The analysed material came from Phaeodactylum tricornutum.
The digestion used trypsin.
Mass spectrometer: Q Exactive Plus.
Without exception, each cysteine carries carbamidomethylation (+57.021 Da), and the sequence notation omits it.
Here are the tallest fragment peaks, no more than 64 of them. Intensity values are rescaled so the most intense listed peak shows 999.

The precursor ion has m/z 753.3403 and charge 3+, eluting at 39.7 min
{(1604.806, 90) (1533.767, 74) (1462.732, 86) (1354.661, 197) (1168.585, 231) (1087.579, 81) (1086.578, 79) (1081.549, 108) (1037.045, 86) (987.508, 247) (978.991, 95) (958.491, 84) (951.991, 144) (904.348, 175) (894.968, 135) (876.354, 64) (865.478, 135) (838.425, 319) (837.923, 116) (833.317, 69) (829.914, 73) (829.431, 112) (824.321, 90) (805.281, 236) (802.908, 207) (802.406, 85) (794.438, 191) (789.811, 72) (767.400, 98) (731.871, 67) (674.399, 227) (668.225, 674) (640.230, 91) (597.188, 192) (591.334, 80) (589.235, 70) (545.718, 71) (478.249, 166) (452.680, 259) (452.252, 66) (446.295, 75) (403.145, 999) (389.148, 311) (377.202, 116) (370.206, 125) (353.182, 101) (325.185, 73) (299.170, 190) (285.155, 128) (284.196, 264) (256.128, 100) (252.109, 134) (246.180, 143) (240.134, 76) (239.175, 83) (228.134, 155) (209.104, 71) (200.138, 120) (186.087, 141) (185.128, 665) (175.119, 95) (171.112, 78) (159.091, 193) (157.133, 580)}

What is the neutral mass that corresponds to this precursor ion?
By the relation M = (m/z − 1.00728) × 3, M is 2256.999 Da.

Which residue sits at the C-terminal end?
K, lysine.

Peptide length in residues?
21 residues long.

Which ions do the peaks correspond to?
y2 at 246.180, y4 at 446.295, y8 at 794.438, y9 at 865.478, y11 at 1081.549, y12 at 1168.585, y13 at 1354.661, b2 at 252.109, b5 at 597.188, b6 at 668.225, b7 at 805.281, b7²⁺ at 403.145, b8 at 904.348, b8²⁺ at 452.680, b9²⁺ at 545.718, b10²⁺ at 589.235, b15²⁺ at 789.811, b16-H2O²⁺ at 824.321, a6 at 640.230, a8 at 876.354, int(AGG) at 186.087, int(AH) at 209.104, imm(W) at 159.091

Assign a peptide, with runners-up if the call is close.
HNDDDAHVWSSEAGGSFTVVK
Estimated probability: 0.99
Apparently also in the isolation window: ALVANLAAANNFKETHLTTEK (3+, m/z 752.74): b2 at 185.128, b3 at 284.196, y3 at 377.202, y4 at 478.249, y5 at 591.334, y9 at 1086.578